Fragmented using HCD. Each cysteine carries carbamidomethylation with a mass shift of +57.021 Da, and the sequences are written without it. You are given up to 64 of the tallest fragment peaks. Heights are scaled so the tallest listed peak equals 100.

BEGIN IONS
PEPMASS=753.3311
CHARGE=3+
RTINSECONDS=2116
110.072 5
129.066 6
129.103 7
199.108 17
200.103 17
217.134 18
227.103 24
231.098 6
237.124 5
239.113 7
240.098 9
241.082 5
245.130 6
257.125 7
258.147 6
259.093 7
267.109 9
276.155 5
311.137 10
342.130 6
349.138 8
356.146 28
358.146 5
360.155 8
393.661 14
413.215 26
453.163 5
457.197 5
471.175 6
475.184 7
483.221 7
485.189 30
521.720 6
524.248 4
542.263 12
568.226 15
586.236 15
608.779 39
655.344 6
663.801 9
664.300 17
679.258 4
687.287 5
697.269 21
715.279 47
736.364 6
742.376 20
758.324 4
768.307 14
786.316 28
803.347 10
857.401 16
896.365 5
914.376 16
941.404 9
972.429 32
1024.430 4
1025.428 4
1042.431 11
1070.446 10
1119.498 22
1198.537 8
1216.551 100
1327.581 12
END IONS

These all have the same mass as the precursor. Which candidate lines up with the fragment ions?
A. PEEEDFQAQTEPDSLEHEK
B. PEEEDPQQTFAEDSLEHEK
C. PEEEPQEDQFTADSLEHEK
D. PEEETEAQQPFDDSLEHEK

D = PEEETEAQQPFDDSLEHEK.

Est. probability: 0.99
Ion assignments:
276.155 y2
413.215 y3
542.263 y4
655.344 y5
742.376 y6
857.401 y7
972.429 y8
1119.498 y9
1216.551 y10
608.779 y10^2
227.103 b2
356.146 b3
485.189 b4
586.236 b5
715.279 b6
786.316 b7
914.376 b8
1042.431 b9
129.103 y1-H2O
258.147 y2-H2O
524.248 y4-H2O
1198.537 y10-H2O
1327.581 y11-NH3
663.801 y11-H2O^2
664.300 y11-NH3^2
568.226 b5-H2O
697.269 b6-H2O
768.307 b7-H2O
896.365 b8-H2O
1024.430 b9-H2O
199.108 a2
457.197 a4
687.287 a6
758.324 a7
200.103 internal AQ
217.134 internal PF-CO
231.098 internal ET
239.113 internal EH-CO
241.082 internal EE-H2O
245.130 internal PF
257.125 internal QQ
259.093 internal EE
267.109 internal EH
360.155 internal PFD
475.184 internal PFDD
110.072 immonium H
1025.428 b9-H2O iso1